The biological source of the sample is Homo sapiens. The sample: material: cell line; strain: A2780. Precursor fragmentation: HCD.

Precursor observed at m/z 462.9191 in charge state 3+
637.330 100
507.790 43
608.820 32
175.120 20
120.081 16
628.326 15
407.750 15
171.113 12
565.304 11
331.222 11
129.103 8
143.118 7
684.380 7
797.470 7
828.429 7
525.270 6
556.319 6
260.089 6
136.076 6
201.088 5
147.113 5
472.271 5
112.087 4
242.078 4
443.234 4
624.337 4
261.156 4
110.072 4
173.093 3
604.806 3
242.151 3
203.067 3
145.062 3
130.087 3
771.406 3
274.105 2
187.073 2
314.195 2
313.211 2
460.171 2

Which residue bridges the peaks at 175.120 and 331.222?
For a gap of 156.102, the match is arginine (R), with residue mass 156.101.

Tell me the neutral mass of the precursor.
Taking the proton mass 1.00728 off the m/z and then multiplying by 3 gives 1385.735 Da.

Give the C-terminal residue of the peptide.
Arginine, symbol R.

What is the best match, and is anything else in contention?
LGSDAELQIERR, probability 99%

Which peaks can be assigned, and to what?
112.09 R-NH3 immonium | 143.12 a2 | 145.06 int. GS | 171.11 b2 | 173.09 int. AE-CO | 175.12 y1 | 187.07 int. DA | 201.09 int. AE | 203.07 int. SD | 242.08 int. GSD-H2O | 242.15 int. LQ | 260.09 int. GSD | 274.11 int. SDA | 313.21 y2-H2O | 314.20 y2-NH3 | 331.22 y2 | 407.75 y6²⁺ | 443.23 y3-NH3 | 472.27 y7²⁺ | 507.79 y8²⁺ | 556.32 y4-NH3 | 565.30 y9²⁺ | 608.82 y10²⁺ | 628.33 y11-H2O²⁺ | 637.33 y11²⁺ | 684.38 y5-NH3 | 797.47 y6-NH3

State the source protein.
Peptidyl-prolyl cis-trans isomerase FKBP9 (FKBP9, O95302), residues 30 to 41.

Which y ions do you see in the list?
y1, y2, y6, y7, y8, y9, y10 and y11.

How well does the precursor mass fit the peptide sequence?
The m/z should be 462.9160 in theory, so the error is +6.6 ppm.